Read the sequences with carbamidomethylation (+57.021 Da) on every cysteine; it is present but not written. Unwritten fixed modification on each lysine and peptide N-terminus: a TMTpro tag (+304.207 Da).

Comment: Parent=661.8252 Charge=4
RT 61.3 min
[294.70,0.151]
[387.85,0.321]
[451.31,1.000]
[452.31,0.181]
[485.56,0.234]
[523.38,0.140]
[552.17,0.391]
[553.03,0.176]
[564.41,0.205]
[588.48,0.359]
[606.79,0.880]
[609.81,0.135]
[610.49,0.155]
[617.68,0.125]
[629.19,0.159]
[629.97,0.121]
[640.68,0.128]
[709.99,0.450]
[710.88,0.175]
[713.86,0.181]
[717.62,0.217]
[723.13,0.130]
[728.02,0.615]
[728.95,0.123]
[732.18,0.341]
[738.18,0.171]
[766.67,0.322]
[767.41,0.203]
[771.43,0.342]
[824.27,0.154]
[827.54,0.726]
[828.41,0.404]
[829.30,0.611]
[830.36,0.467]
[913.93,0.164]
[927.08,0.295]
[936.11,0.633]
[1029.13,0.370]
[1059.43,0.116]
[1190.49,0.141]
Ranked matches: {"SCCDYSLHVDISEWHK": 0.99}
Molecular formula: C103[13C]14H176N26[15N]4O35S2; Precursor mass error: +0.4 ppm; Explained intensity: 55%; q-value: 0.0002; Source protein: Dihydropyrimidinase-related protein 2 (DPYSL2, Q16555); Taxon: Homo sapiens; Precursor neutral mass: 2643.272 Da
Peak annotations: y2(2+) 294.70, y3(2+) 387.85, y1 451.31, y1 M+1 452.31, y10(3+) 523.38, b2 552.17, b2 M+1 553.03, y2 588.48, y12(3+) 606.79, y7(2+) 609.81, b9(2+) 713.86, y9(2+) 728.02, b15(3+) 732.18, b10(2+) 771.43, b13-H2O(2+) 927.08, b13(2+) 936.11, b14(2+) 1029.13, b6-H2O 1059.43, b7 1190.49

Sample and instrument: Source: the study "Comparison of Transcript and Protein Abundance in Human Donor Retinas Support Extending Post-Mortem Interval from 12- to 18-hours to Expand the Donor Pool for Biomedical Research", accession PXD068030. Source organism: Homo sapiens. Experimental condition: material: retina (macular punch inferior to fovea); mixed in multiplex: post-mortem interval 12 h and 18 h, 7 donors; fraction: high pH fraction 27% acetonitrile. Proteolysis was carried out with trypsin. Instrument = Orbitrap Eclipse; fragmentation = CID. Fragment m/z values are accurate only to about 0.5.